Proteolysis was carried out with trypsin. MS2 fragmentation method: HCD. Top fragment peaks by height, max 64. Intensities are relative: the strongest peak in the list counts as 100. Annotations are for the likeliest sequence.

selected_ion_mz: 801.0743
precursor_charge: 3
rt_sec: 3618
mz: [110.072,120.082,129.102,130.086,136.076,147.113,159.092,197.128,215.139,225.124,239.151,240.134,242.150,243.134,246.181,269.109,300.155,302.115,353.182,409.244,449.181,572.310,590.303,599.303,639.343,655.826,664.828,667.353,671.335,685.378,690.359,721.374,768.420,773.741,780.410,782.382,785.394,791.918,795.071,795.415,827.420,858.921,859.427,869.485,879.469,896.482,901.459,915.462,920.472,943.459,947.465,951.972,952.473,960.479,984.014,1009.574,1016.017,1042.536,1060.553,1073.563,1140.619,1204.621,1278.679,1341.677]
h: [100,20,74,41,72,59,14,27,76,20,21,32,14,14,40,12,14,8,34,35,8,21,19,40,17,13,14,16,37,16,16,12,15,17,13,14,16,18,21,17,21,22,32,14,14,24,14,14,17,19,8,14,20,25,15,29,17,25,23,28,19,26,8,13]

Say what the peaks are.
147.113 y1 +K, 246.181 y2 +V, 409.244 y3 +Y, 572.310 y4 +Y, 960.479 y7 +QM(ox)L, 1073.563 y8 +I, 1204.621 y9 +M, 1341.677 y10 +H, 671.335 y10(2+), 951.972 y14(2+), 1016.017 y15(2+) +K, 243.134 b2 +EL, 685.378 b5 +QKW, 947.465 b7 +DF, 1060.553 b8 +I, 599.303 b9(2+) +H, 664.828 b10(2+) +M, 721.374 b11(2+) +I, 785.394 b12(2+) +Q, 858.921 b13(2+) +M(ox), 915.462 b14(2+) +L, 129.102 y1-18, 130.086 y1-17, 943.459 y7-17, 1009.574 y8-64, 1140.619 y9-64, 639.343 y10-64(2+), 984.014 y15-64(2+), 225.124 b2-18, 353.182 b3-18, 667.353 b5-18, 782.382 b6-18, 1042.536 b8-18, 590.303 b9-18(2+), 655.826 b10-18(2+), 215.139 a2, 795.071 precursor-18(3+), 242.150 internal-LQ, 269.109 internal-HM, 302.115 internal-WD, 449.181 internal-WDF, 110.072 imm(H), 120.082 imm(F), 136.076 imm(Y), 159.092 imm(W), 859.427 b13(2+) isotope, 952.473 y14(2+) isotope

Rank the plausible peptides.
- ELQKWDFIHMIQM(ox)LYYVK (0.99)

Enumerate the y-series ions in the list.
y1, y2, y3, y4, y7, y8, y9, y10, y14 and y15.

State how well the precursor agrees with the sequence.
The error is 0.0 ppm relative to the theoretical m/z of 801.0743.

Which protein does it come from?
Histamine N-methyltransferase (HNMT, P50135), residues 132 to 149.

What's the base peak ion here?
At m/z 110.072: imm(H), corresponding to the immonium ion of histidine.